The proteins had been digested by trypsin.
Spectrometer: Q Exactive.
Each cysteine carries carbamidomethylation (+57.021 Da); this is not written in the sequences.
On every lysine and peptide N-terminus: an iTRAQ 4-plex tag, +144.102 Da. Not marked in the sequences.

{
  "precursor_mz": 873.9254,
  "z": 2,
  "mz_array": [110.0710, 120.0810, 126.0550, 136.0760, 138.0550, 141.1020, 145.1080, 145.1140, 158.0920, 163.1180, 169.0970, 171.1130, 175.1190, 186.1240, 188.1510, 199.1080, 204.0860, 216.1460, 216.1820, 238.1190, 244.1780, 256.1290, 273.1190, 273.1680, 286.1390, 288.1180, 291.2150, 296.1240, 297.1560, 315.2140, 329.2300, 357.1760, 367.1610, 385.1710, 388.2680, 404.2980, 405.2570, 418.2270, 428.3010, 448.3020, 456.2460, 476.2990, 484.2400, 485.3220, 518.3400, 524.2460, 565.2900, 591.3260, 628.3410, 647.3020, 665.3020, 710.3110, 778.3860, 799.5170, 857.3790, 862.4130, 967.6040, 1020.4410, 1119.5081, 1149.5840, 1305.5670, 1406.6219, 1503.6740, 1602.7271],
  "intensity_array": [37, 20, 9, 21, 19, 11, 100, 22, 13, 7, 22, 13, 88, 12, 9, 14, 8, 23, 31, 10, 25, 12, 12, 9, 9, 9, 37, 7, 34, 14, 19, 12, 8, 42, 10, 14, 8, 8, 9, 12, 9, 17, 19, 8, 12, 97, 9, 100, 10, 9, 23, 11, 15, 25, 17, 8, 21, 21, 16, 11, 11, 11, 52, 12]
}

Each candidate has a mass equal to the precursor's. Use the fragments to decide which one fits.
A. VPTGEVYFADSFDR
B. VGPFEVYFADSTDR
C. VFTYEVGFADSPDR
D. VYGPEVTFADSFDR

Candidate A.

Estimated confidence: 0.99
Fragment annotation: 145.11 is cleaved tag, 524.25 is y4, 175.12 is y1, 1503.67 is y13, 385.17 is internal-PTGE, 216.18 is a1, 244.18 is b1, 1020.44 is y8, 136.08 is immonium Y, 120.08 is immonium F, 484.24 is internal-PTGEV, 857.38 is y7, 1119.51 is y9, 158.09 is y1-17, 256.13 is internal-PTG, 273.12 is y2-17, 710.31 is y6, 1305.57 is y11, 1406.62 is y12, 628.34 is b5, 238.12 is internal-PTG-18, 647.30 is internal-PTGEVY, 286.14 is internal-GEV, 288.12 is internal-TGE